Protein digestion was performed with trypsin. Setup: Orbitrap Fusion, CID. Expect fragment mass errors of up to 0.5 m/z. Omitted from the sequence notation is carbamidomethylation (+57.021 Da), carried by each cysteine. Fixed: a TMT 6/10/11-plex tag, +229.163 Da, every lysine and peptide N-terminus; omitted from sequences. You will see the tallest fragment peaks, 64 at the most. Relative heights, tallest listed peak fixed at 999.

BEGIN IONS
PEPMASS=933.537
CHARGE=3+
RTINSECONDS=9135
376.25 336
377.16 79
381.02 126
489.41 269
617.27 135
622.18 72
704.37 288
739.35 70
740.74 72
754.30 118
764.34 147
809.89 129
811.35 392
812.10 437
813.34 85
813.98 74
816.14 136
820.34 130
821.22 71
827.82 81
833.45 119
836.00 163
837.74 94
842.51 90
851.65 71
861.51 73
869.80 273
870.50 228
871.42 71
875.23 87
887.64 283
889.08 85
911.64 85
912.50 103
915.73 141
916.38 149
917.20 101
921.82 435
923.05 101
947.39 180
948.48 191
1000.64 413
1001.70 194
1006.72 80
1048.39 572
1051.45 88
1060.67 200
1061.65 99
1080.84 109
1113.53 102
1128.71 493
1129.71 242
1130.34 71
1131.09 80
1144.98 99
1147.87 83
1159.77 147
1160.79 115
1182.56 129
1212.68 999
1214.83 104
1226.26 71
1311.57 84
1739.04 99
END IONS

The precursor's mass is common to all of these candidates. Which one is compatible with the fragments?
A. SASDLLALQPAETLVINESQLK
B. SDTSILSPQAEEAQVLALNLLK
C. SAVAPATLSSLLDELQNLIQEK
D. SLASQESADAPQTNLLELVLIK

The answer is A.

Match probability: 99%
What each peak is: y1 (376.25) | y1 13C (377.16) | y2 (489.41) | y3 (617.27) | y4 (704.37) | b13²⁺ (764.34) | b14-H2O²⁺ (811.35) | b14²⁺ (820.34) | y5 (833.45) | y13²⁺ (836.00) | b7 (887.64) | y6 (947.39) | b8 (1000.64) | b8 13C (1001.70) | b18²⁺ (1048.39) | y7 (1060.67) | y7 13C (1061.65) | b9 (1128.71) | b9 13C (1129.71) | y8 (1159.77) | y8 13C (1160.79) | b15 (1739.04)